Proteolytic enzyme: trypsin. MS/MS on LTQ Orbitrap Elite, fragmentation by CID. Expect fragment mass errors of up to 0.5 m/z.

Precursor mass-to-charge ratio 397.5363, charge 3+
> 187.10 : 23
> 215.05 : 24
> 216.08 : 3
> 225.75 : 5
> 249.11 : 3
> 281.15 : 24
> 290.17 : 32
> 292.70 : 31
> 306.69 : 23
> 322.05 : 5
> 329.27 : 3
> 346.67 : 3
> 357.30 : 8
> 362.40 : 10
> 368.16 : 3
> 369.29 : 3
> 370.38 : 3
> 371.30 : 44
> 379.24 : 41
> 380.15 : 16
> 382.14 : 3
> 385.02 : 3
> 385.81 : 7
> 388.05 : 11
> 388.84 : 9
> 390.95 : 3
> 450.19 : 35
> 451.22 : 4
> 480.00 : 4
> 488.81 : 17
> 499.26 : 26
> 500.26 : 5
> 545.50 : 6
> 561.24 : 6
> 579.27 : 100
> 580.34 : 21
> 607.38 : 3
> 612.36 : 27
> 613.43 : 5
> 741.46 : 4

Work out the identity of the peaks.
322.05 y2 | 450.19 y4 | 225.75 y4²⁺ | 579.27 y5 | 290.17 y5²⁺ | 346.67 y6²⁺ | 499.26 b4 | 612.36 b5 | 306.69 b5²⁺ | 741.46 b6 | 371.30 b6²⁺ | 561.24 y5-H2O | 281.15 y5-H2O²⁺ | 368.16 b3-H2O | 362.40 b6-H2O²⁺ | 451.22 y4 iso1 | 500.26 b4 iso1 | 580.34 y5 iso1 | 613.43 b5 iso1

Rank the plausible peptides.
NRDLIEGAM(+15.99)R
Certainty: confident, 99%
Lower-ranked matches: -